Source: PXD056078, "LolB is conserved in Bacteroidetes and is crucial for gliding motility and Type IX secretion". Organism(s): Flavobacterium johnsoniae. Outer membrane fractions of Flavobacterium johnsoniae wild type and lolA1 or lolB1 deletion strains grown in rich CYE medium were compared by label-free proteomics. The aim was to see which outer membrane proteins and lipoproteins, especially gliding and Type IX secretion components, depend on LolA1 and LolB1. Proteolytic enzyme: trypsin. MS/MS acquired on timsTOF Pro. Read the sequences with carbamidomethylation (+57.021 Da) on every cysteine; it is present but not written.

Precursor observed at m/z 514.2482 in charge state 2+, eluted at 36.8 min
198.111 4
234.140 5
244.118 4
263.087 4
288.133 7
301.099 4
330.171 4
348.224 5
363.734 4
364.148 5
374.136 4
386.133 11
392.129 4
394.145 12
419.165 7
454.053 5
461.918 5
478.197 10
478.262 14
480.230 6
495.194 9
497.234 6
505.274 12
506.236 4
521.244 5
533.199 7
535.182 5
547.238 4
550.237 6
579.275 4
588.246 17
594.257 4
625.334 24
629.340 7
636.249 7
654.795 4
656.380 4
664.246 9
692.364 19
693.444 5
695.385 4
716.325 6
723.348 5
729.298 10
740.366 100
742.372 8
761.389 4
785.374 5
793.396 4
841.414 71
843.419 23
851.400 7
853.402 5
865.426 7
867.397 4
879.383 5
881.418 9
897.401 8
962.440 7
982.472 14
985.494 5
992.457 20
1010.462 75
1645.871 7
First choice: WTDFMISK
Chance of being right: 99%
PTMs: none
Share of listed intensity explained: 36%
Cleavages seen: 4 of 7
Measured neutral mass: 1026.482 Da
Stretches of unproven order: M5-K8
Fragment ions: b2 288.133 | int. TDF 364.148 | int. DFM 394.145 | y4 478.262 | int. TDFM 495.194 | b4 550.237 | y5 625.334 | y6-NH3 723.348 | y6 740.366 | y7 841.414